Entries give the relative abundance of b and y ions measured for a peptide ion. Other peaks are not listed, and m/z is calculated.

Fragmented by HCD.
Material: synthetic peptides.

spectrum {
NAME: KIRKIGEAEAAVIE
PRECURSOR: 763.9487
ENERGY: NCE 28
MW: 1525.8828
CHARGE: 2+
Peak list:
148.060[2] = y1,
242.186[1] = b2,
261.145[9] = y2,
360.213[1] = y3,
398.287[1] = b3,
431.250[1] = y4,
448.787[1] = b8²⁺,
502.287[1] = y5,
513.309[2] = b9²⁺,
526.382[1] = b4,
548.827[6] = b10²⁺,
584.346[42] = b11²⁺,
633.880[100] = b12²⁺,
639.466[1] = b5,
690.422[51] = b13²⁺,
696.488[1] = b6,
699.901[1] = y13²⁺,
825.531[1] = b7,
896.568[1] = b8,
1025.610[3] = b9,
1096.647[2] = b10,
1167.684[4] = b11,
1266.753[7] = b12
}

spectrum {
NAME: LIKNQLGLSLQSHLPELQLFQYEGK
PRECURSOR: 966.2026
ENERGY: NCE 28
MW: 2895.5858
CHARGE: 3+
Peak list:
147.113[4] = y1,
204.134[20] = y2,
227.175[17] = b2,
333.177[13] = y3,
355.270[4] = b3,
469.313[14] = b4,
484.300[9] = b9²⁺,
496.240[17] = y4,
597.372[9] = b5,
624.299[12] = y5,
676.348[12] = y11²⁺,
710.456[21] = b6,
716.917[41] = b13²⁺,
732.890[5] = y12²⁺,
771.367[13] = y6,
773.459[73] = b14²⁺,
801.420[6] = y13²⁺,
844.936[7] = y14²⁺,
880.561[5] = b8,
884.451[13] = y7,
886.507[5] = b16²⁺,
965.507[8] = y16²⁺,
1007.078[8] = b18²⁺,
1009.023[15] = y17²⁺,
1012.510[8] = y8,
1063.620[8] = b19²⁺,
1065.565[7] = y18²⁺,
1094.076[35] = y19²⁺,
1125.594[9] = y9,
1150.618[26] = y20²⁺,
1214.647[14] = y21²⁺,
1254.636[10] = y10,
1271.669[42] = y22²⁺,
1335.716[19] = y23²⁺,
1351.689[100] = y11,
1464.773[10] = y12
}

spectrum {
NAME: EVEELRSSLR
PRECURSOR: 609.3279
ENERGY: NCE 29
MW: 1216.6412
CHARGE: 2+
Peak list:
175.119[96] = y1,
229.118[26] = b2,
366.230[100] = y6²⁺,
430.751[56] = y7²⁺,
462.267[31] = y4,
544.807[87] = y9²⁺,
1043.537[57] = b9
}

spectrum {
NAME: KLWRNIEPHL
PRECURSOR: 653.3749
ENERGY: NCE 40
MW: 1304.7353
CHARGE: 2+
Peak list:
132.102[4] = y1,
242.186[5] = b2,
269.161[100] = y2,
349.708[5] = b5²⁺,
366.214[51] = y3,
406.250[6] = b6²⁺,
428.266[4] = b3,
470.772[12] = b7²⁺,
495.256[2] = y4,
519.298[10] = b8²⁺,
584.367[15] = b4,
587.828[5] = b9²⁺,
698.410[27] = b5,
811.494[16] = b6,
878.484[6] = y7,
940.536[81] = b7,
1037.589[10] = b8,
1064.564[9] = y8,
1177.648[4] = y9
}

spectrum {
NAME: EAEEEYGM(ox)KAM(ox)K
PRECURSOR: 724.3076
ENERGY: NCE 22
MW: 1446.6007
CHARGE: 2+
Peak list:
147.113[43] = y1,
201.087[17] = b2,
294.148[33] = y2,
330.130[28] = b3,
365.185[38] = y3,
459.172[40] = b4,
493.280[22] = y4,
495.225[13] = y8²⁺,
559.746[69] = y9²⁺,
588.215[49] = b5,
624.268[99] = y10²⁺,
640.316[5] = y5,
651.255[41] = b11²⁺,
659.786[62] = y11²⁺,
697.337[100] = y6,
860.400[86] = y7,
955.335[7] = b8,
989.443[43] = y8,
1118.486[27] = y9,
1154.467[20] = b10,
1301.502[27] = b11
}